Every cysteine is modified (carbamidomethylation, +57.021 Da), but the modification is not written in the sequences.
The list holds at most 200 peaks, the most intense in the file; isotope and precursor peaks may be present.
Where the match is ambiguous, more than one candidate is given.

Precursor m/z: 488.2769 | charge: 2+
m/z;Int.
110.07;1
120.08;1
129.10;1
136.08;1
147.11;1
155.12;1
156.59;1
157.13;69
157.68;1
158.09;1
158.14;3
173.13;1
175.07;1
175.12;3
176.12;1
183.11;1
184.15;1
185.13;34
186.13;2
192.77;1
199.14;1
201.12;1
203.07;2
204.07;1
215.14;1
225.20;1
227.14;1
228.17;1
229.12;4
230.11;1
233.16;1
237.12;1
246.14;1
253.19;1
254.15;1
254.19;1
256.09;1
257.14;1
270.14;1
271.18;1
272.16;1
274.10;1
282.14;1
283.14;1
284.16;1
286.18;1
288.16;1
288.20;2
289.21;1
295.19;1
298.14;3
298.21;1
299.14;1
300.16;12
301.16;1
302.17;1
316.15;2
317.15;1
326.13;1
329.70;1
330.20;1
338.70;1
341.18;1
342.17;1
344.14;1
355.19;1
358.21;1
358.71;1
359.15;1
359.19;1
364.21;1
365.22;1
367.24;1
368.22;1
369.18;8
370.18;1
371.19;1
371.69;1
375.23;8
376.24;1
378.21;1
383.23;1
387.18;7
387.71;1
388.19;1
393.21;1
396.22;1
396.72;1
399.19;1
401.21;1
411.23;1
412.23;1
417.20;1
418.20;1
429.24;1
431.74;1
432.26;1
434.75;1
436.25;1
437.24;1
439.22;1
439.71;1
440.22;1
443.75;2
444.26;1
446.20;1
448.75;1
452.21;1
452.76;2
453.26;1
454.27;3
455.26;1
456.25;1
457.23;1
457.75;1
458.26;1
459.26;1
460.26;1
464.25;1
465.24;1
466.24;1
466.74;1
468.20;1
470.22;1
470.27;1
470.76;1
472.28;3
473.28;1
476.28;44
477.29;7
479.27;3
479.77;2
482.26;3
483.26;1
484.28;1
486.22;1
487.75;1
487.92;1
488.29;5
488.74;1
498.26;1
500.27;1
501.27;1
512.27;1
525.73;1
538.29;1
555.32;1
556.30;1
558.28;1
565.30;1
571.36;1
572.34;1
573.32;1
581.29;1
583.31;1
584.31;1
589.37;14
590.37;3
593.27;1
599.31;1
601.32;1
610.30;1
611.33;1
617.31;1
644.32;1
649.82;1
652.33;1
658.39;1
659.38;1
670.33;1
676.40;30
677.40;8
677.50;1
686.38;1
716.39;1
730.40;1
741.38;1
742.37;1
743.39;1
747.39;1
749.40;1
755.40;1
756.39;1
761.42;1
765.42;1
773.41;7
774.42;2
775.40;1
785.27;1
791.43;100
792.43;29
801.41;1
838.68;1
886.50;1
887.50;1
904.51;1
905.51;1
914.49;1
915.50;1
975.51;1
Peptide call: ALDSITSIR
Confidence: near certain, 99%
Modifications: none
Molecular formula: C41H74N12O15
Calculated mass: 974.5397 Da
Precursor mass error: -0.4 ppm
Share of listed intensity explained: 93%
Cleavages seen: 8 of 8
Stretches of unproven order: none
Fragment annotation:
a2: 157.13
y1-NH3: 158.09
a2 iso1: 158.14
internal-SI-CO: 173.13
internal-DS-CO: 175.07
y1: 175.12
y1 iso1: 176.12
internal-SI-H2O: 183.11
b2: 185.13
b2 iso1: 186.13
internal-SI: 201.12
internal-DS: 203.07
internal-DS iso1: 204.07
internal-IT: 215.14
internal-LD: 229.12
y2-NH3: 271.18
a3: 272.16
b3-H2O: 282.14
y5-H2O++: 286.18
y2: 288.20
y2 iso1: 289.21
y5++: 295.19
internal-LDS-H2O: 298.14
internal-LDS-H2O iso1: 299.14
b3: 300.16
b3 iso1: 301.16
internal-SIT: 302.17
internal-LDS: 316.15
internal-LDS iso1: 317.15
y6-H2O++: 329.70
y6-H2O++ iso1: 330.20
y6++: 338.70
y3-NH3: 358.21
a4: 359.19
b4-H2O: 369.18
b4-H2O iso1: 370.18
y3: 375.23
y3 iso1: 376.24
b4: 387.18
b4 iso1: 388.19
y7++: 396.22
y7++ iso1: 396.72
internal-DSIT: 417.20
internal-DSIT iso1: 418.20
internal-LDSI: 429.24
y8-H2O++: 443.75
y8-H2O++ iso1: 444.26
y8++: 452.76
y8++ iso1: 453.26
y4-NH3: 459.26
y4-NH3 iso1: 460.26
a5: 472.28
a5 iso1: 473.28
y4: 476.28
y4 iso1: 477.29
prec-H2O++: 479.27
prec-H2O++ iso1: 479.77
b5-H2O: 482.26
b5-H2O iso1: 483.26
b5: 500.27
b5 iso1: 501.27
y5-H2O: 571.36
y5-NH3: 572.34
a6: 573.32
b6-H2O: 583.31
b6-H2O iso1: 584.31
y5: 589.37
y5 iso1: 590.37
b6: 601.32
y6-H2O: 658.39
y6: 676.40
y6 iso1: 677.40
y7-H2O: 773.41
y7-H2O iso1: 774.42
y7: 791.43
y7 iso1: 792.43
y8-H2O: 886.50
y8: 904.51

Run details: Fragmentation: HCD. Source: synthetic peptides.